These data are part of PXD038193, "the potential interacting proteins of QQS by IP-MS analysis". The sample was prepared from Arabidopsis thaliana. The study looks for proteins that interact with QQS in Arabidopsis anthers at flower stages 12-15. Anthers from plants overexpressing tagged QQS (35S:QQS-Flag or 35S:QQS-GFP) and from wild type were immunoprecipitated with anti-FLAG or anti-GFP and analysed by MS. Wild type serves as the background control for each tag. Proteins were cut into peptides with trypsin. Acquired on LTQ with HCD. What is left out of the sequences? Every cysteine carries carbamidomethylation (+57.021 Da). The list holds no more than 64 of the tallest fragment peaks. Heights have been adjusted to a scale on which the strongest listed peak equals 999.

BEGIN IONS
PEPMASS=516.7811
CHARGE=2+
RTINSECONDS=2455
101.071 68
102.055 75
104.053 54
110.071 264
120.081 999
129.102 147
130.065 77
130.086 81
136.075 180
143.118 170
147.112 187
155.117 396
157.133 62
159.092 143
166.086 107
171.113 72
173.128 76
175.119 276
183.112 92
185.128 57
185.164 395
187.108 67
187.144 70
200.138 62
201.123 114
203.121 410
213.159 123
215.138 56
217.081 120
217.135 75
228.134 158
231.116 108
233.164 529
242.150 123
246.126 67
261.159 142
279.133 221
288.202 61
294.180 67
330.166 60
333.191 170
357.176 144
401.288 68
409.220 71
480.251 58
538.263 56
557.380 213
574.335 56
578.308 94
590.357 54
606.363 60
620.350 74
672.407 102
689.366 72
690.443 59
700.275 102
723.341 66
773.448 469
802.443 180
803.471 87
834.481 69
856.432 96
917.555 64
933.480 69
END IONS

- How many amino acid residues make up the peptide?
  Its length is 8 residues.

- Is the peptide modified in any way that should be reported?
  No, none.

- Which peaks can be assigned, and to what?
  147.11 [y1], 333.19 [y2], 574.34 [y4], 689.37 [y5], 802.44 [y6], 933.48 [y7], 231.12 [b2], 129.10 [y1-H2O], 130.09 [y1-NH3], 203.12 [a2], 101.07 [imm(Q)], 104.05 [imm(M)], 159.09 [imm(W)]

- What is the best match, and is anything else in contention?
  1) VMIDQIWK [99%]

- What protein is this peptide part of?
  Pentatricopeptide repeat-containing protein At5g09450, mitochondrial (At5g09450, Q94B59), residues 316 to 323 (not unique: other genes encoding it, 1).